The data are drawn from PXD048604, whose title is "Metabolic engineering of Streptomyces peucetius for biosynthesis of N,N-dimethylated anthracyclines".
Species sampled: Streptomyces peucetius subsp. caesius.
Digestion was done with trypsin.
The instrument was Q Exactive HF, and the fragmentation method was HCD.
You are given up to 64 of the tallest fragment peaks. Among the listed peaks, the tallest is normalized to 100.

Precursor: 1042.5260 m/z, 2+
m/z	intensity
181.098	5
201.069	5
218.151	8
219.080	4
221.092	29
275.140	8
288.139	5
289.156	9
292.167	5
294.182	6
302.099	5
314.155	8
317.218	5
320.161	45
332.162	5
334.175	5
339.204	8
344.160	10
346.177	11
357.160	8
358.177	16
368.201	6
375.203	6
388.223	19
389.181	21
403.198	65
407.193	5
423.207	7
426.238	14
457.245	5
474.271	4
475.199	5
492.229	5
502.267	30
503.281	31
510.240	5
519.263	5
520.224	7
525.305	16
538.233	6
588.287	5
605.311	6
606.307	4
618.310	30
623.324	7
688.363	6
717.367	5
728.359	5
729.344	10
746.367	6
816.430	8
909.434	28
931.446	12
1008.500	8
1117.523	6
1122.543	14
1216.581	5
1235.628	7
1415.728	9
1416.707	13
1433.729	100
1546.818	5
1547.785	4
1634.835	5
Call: YGVMSIPTLNVYQN(deam)GEVAK - 0.95
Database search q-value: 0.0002 | Protein: Thioredoxin (trxA, A0ABY6I993) | Location: 71-89 | Residues whose order the peaks leave open: Y1-G2, M4-S5, P7-T8, G15-E16, A18-K19
Ions assigned: int MS-18 at 201.069, y(2) at 218.151, int MS at 219.080, b(2) at 221.092, int GVM at 288.139, a(3) at 292.167, int N(deam)GE at 302.099, int MSI-18 at 314.155, y(3) at 317.218, b(3) at 320.161, int MSI at 332.162, int PTLN at 426.238, y(5) at 503.281, a(5) at 510.240, b(5)-18 at 520.224, int PTLNV at 525.305, b(5) at 538.233, y(6) at 618.310, int PTLNVY at 688.363, y(13)(2+) at 717.367, y(7)-18 at 728.359, y(7)-17 at 729.344, y(7) at 746.367, y(8) at 909.434, y(9) at 1008.500, y(10) at 1122.543, y(11) at 1235.628, y(13)-18 at 1415.728, y(13)-17 at 1416.707, y(13) at 1433.729, y(14) at 1546.818